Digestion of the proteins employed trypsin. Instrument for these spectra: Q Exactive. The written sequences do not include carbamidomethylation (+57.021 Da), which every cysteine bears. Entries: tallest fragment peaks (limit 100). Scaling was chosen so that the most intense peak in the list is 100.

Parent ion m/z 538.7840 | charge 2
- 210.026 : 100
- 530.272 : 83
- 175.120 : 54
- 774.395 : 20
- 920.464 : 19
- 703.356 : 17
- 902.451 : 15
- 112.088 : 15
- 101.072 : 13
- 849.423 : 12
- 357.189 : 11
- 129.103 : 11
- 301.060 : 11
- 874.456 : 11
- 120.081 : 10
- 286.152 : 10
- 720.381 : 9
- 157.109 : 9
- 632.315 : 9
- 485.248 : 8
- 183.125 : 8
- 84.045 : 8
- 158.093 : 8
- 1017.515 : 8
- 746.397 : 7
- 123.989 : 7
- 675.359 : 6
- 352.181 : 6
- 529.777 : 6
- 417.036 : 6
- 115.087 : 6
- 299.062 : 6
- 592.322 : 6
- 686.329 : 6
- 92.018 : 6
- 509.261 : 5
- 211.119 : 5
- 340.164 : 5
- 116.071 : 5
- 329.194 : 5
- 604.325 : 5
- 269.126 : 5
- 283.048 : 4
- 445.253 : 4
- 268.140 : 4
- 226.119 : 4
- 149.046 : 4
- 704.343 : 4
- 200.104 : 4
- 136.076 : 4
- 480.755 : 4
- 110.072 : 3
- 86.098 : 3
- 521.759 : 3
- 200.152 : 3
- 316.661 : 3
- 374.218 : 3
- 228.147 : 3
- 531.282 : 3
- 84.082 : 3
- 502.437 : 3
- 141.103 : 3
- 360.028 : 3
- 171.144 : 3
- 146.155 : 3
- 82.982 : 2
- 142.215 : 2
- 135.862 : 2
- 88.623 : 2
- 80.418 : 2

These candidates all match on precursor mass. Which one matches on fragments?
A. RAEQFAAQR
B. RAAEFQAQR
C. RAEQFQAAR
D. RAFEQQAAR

Candidate A. Series b and y, matched ions: 16 for A, 9 for B, 12 for C and 8 for D.

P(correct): 99%
Peak labels: 84.045 [immonium E-H2O], 101.072 [immonium Q], 112.088 [immonium R-NH3], 120.081 [immonium F], 157.109 [y1-H2O], 158.093 [y1-NH3], 175.120 [y1], 200.104 [int(AQ)], 200.152 [a2], 211.119 [b2-NH3], 228.147 [b2], 286.152 [y2-NH3], 316.661 [b5++], 329.194 [a3], 340.164 [b3-NH3], 352.181 [b6++], 357.189 [b3], 374.218 [y3], 445.253 [y4], 485.248 [b4], 529.777 [prec-H2O++], 530.272 [prec-NH3++], 592.322 [y5], 604.325 [a5], 632.315 [b5], 675.359 [a6], 686.329 [b6-NH3], 703.356 [b6], 720.381 [y6], 746.397 [a7], 774.395 [b7], 849.423 [y7], 874.456 [a8], 902.451 [b8], 920.464 [y8]